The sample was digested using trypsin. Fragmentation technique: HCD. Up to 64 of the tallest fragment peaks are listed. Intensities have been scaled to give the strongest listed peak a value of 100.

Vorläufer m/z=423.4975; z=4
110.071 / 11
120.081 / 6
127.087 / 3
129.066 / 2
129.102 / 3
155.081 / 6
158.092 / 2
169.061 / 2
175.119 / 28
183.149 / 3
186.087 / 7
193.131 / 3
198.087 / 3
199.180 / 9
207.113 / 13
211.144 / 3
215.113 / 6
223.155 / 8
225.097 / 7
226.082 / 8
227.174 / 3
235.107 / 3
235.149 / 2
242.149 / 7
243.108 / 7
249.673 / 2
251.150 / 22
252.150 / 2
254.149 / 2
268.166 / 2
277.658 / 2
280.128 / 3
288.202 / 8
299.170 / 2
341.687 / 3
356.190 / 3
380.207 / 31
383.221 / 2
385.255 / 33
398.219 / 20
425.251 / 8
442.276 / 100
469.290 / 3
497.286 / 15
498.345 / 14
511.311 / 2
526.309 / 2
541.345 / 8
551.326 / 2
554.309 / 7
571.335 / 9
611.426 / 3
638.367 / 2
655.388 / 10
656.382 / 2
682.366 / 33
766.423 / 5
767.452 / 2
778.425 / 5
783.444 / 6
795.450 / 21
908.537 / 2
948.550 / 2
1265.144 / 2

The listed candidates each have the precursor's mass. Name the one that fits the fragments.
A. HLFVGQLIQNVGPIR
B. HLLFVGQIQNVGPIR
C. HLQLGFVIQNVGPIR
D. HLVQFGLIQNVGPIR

Option: A; peptide: HLFVGQLIQNVGPIR.

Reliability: 99%
Interpreted peaks:
H immonium 110.071
F immonium 120.081
internal GP-CO 127.087
internal GP 155.081
y1-NH3+ 158.092
y1+ 175.119
internal PI-CO 183.149
internal GQ 186.087
y3++ 193.131
internal LI-CO 199.180
internal PI 211.144
internal QN-CO 215.113
a2+ 223.155
internal LI 227.174
internal QL 242.149
internal QN 243.108
b2+ 251.150
internal VGP 254.149
internal GPI 268.166
b5++ 277.658
y2+ 288.202
internal GQL 299.170
b6++ 341.687
internal IQN 356.190
b3-H2O+ 380.207
y3+ 385.255
b3+ 398.219
y4-NH3+ 425.251
y4+ 442.276
a4+ 469.290
b4+ 497.286
y5+ 541.345
b5+ 554.309
y6-NH3+ 638.367
y6+ 655.388
b6+ 682.366
y7-NH3+ 766.423
a7+ 767.452
b7-NH3+ 778.425
y7+ 783.444
b7+ 795.450
b8+ 908.537